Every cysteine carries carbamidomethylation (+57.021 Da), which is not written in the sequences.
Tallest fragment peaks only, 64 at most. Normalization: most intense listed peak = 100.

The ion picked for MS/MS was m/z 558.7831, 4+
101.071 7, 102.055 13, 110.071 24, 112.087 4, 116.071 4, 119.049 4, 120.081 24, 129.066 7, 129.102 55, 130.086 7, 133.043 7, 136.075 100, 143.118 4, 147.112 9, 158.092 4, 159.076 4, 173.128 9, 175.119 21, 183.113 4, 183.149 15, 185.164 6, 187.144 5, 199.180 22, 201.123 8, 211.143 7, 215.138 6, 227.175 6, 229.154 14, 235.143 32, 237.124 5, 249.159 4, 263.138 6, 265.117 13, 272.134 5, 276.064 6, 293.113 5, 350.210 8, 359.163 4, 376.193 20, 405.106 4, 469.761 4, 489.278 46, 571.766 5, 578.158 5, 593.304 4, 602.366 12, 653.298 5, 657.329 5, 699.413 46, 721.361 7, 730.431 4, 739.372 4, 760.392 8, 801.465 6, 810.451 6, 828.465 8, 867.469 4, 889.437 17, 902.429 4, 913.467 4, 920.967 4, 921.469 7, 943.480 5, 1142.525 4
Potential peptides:
1. VYEQDRPLKCDEPILSNR (99%)
PTMs: only the fixed ones | Precursor error: +1.3 ppm | Bond coverage: 9 of 17 | Taxon: Homo sapiens
Identified fragments: 101.071: imm Q; 102.055: imm E; 112.087: imm R-NH3; 133.043: imm C(cam); 136.075: imm Y; 158.092: y1-NH3; 173.128: LS-CO internal; 175.119: y1; 183.113: LS-H2O internal; 183.149: PL-CO internal; 199.180: IL-CO internal; 201.123: LS internal; 211.143: PL internal; 227.175: IL internal; 235.143: a2; 263.138: b2; 265.117: YE-CO internal; 272.134: y2-NH3; 276.064: CD internal; 293.113: YE internal; 350.210: y6++; 359.163: y3-NH3; 376.193: y3; 405.106: CDE internal; 489.278: y4; 602.366: y5; 657.329: y16+++; 699.413: y6; 810.451: y7-H2O; 828.465: y7; 920.967: y15++; 921.469: y15++ 13C; 943.480: y8

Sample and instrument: The sample was sourced from Homo sapiens. The sample: material: peripheral blood mononuclear cells; treatment: inflammatory stimulation plus dexamethasone; extract: cytoplasmic proteins. Precursor fragmentation: HCD.